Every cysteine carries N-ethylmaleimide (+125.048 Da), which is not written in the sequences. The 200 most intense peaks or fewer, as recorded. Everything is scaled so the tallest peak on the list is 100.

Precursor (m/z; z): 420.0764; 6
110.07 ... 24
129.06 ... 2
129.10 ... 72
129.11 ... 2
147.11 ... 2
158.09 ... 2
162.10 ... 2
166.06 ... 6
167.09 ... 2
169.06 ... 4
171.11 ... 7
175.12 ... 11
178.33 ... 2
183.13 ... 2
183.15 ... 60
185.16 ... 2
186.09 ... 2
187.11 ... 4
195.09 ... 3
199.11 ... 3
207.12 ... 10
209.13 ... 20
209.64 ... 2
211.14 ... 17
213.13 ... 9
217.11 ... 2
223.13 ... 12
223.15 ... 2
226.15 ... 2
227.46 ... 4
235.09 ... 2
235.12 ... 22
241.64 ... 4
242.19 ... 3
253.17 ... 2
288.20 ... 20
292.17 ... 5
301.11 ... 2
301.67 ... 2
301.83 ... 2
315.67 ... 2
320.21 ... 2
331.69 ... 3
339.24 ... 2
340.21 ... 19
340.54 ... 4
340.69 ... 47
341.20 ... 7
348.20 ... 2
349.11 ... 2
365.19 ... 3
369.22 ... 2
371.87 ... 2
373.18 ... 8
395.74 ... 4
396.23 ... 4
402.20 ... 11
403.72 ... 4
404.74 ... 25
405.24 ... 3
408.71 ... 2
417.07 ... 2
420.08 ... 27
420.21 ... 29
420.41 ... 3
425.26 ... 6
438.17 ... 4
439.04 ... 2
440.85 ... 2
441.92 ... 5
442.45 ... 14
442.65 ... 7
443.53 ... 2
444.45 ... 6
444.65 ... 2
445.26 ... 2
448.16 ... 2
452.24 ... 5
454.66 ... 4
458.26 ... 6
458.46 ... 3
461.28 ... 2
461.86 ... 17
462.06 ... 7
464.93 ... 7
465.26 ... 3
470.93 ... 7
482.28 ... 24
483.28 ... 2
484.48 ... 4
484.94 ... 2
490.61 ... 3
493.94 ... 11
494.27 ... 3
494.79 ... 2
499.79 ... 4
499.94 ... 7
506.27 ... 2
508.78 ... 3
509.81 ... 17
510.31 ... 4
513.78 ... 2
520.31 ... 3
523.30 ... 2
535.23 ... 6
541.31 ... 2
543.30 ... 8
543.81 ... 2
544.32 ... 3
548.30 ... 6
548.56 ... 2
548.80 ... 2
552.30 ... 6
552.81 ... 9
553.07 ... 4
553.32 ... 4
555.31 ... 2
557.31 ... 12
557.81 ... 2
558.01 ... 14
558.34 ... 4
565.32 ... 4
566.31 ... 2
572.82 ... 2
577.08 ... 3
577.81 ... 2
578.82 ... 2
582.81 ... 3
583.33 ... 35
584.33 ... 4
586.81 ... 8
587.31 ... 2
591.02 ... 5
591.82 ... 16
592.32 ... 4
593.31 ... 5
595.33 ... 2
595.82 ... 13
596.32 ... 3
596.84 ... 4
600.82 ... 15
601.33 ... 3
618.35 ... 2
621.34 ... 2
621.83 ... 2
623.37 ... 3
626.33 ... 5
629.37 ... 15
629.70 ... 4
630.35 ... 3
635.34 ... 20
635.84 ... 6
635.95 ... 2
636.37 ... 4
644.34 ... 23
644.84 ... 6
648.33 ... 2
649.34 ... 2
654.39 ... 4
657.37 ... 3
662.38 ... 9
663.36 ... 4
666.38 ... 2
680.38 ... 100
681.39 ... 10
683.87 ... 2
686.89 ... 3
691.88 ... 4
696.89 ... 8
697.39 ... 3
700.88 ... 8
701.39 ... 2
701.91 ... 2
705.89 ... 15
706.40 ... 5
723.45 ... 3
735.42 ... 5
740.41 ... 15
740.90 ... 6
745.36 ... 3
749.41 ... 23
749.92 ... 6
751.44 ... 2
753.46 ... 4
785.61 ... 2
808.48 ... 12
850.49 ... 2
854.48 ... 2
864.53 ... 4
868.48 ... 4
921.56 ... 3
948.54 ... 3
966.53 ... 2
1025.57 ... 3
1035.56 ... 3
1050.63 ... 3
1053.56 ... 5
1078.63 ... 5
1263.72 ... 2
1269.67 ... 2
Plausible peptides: {"PLPHGQDVIRPLSSPIKPTGHIR": 0.99}
Calculated monoisotopic mass: 2514.4183 Da
Cleavages seen: 18 of 22
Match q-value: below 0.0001
Neutral mass: 2514.415 Da
Residues whose order the peaks leave open: P1-L2, P3-H4, G5-Q6, P11-L12
Annotated peaks: 110.07: Imm-H | 129.11: Imm-R | 158.09: y1-NH3 | 167.09: int. HG-CO | 171.11: int. PT-CO | 175.12: y1 | 183.15: a2 | 186.09: int. GQ | 195.09: int. HG | 199.11: int. PT | 207.12: int. PH-CO | 211.14: b2 | 213.13: y3++ | 223.13: b4++ | 226.15: int. KP | 227.46: y6+++ | 235.12: int. PH | 241.64: y4++ | 242.19: int. IK | 288.20: y2 | 292.17: y5++ | 301.11: int. GQD | 315.67: b6++ | 331.69: y6-H2O++ | 339.24: int. PIK | 340.21: y9+++ | 340.54: y9+++ iso1 | 340.69: y6++ | 341.20: y6++ iso1 | 348.20: int. LPH | 369.22: y10+++ | 371.87: b10+++ | 373.18: b7++ | 395.74: y7-H2O++ | 396.23: y7-NH3++ | 404.74: y7++ | 417.07: prec-H2O^6 | 420.08: prec^6 | 425.26: y3 | 438.17: int. HGQD | 441.92: b12+++ | 445.26: b4 | 461.28: y8++ | 470.93: b13+++ | 482.28: y4 | 483.28: y4 iso1 | 499.94: b14+++ | 506.27: int. PTGHI | 509.81: y9++ | 510.31: y9++ iso1 | 520.31: y14+++ | 535.23: int. PHGQD | 544.32: y10-H2O++ | 553.32: y10++ | 557.31: b10++ | 557.81: b10++ iso1 | 558.01: y15+++ | 558.34: y15+++ iso1 | 565.32: y5-H2O | 566.31: y5-NH3 | 583.33: y5 | 584.33: y5 iso1 | 591.02: y16+++ | 596.84: y11++ | 629.37: y17+++ | 629.70: y17+++ iso1 | 662.38: b12++ | 663.36: y6-NH3 | 680.38: y6 | 681.39: y6 iso1 | 696.89: b13-H2O++ | 697.39: b13-H2O++ iso1 | 701.91: y13++ | 705.89: b13++ | 706.40: b13++ iso1 | 740.41: b14-H2O++ | 740.90: b14-H2O++ iso1 | 745.36: b7 | 749.41: b14++ | 749.92: b14++ iso1 | 808.48: y7 | 854.48: b16++ | 921.56: y8

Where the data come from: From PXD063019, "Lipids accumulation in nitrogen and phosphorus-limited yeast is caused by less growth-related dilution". The study covers Yarrowia lipolytica and Rhodotorula toruloides. Conditions of this sample: strain: IFO0880; material: cells; method: label-free data-dependent acquisition, Orbitrap Fusion Lumos. The peptides result from digestion with trypsin. These are HCD spectra.